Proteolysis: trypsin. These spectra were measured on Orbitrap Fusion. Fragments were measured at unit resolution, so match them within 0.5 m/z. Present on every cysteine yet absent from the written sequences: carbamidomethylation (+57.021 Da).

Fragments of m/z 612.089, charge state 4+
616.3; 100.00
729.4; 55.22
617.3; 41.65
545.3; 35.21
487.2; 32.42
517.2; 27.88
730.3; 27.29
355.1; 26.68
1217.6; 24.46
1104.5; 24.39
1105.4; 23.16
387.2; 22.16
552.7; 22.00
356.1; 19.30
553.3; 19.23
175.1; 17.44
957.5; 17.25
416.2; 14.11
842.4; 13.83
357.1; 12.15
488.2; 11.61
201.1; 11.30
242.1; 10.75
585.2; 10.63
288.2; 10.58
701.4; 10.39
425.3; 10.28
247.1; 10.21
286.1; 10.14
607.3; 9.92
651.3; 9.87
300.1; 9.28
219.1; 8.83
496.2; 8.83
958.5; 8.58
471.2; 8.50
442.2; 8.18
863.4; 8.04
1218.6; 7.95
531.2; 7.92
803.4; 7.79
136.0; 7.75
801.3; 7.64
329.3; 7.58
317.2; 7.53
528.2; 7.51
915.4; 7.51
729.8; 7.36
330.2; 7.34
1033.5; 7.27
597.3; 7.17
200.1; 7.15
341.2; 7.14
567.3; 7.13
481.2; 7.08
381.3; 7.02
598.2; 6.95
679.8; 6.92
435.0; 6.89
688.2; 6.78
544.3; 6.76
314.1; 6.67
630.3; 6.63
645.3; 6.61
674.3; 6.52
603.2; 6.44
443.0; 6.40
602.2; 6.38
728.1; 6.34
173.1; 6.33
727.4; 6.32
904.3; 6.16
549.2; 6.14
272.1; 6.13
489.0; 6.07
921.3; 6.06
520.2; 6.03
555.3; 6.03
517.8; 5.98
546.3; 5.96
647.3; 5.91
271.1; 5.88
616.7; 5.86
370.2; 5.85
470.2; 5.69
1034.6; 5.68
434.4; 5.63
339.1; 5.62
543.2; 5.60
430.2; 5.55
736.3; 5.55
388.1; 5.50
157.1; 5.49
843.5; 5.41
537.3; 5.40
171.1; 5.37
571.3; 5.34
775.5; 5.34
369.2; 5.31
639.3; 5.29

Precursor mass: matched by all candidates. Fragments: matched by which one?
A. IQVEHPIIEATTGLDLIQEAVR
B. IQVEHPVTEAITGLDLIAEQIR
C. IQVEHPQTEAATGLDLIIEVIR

Result: B, IQVEHPVTEAITGLDLIAEQIR.

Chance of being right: 0.99
Interpreted peaks:
mz,ion
175.1,y1
288.2,y2
416.2,y3
545.3,y4
616.3,y5
729.4,y6
842.4,y7
957.5,y8
242.1,b2
341.2,b3
470.2,b4
607.3,b5
803.4,b7
1033.5,b9
517.2,b9(2+)
1104.5,b10
552.7,b10(2+)
1217.6,b11
915.4,b17(2+)
157.1,y1-H2O
271.1,y2-NH3
528.2,y4-NH3
442.2,a4
651.3,b12-NH3(2+) or b12-H2O(2+)
546.3,y4+i
843.5,y7+i
958.5,y8+i
1034.6,b9+i
1218.6,b11+i